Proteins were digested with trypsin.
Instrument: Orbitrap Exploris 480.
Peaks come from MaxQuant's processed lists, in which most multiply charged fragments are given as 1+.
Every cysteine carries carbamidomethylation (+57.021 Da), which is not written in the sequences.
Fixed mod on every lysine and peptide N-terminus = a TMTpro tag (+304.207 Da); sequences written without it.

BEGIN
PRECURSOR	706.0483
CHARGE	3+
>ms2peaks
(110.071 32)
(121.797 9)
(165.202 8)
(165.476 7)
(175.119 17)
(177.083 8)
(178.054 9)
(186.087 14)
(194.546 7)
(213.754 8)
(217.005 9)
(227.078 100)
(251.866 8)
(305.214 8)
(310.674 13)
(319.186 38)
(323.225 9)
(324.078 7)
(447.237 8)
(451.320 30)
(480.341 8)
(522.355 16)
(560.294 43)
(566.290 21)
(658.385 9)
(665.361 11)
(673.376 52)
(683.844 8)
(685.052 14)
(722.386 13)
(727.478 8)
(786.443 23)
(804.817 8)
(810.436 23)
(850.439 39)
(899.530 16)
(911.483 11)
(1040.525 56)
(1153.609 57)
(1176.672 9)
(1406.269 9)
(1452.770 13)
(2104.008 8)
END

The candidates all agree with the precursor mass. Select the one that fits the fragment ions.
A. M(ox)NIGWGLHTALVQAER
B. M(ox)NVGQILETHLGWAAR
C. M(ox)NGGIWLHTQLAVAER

Which one? B, M(ox)NVGQILETHLGWAAR. In terms of matched b and y ions, the counts are 3 for A, 11 for B and 4 for C.

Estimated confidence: 0.99
Fragment ions:
y10 1153.609
y9 1040.525
y6 673.376
y5 560.294
b5 850.439
immonium H 110.071
y7 810.436
b5-CH4SO 786.443
b2 566.290
y1 175.119
b6-CH4SO 899.530
int. GQ 186.087
b4 722.386
y8 911.483
b3 665.361
b4-CH4SO 658.385
y8-H2O^2 447.237
whole tag 305.214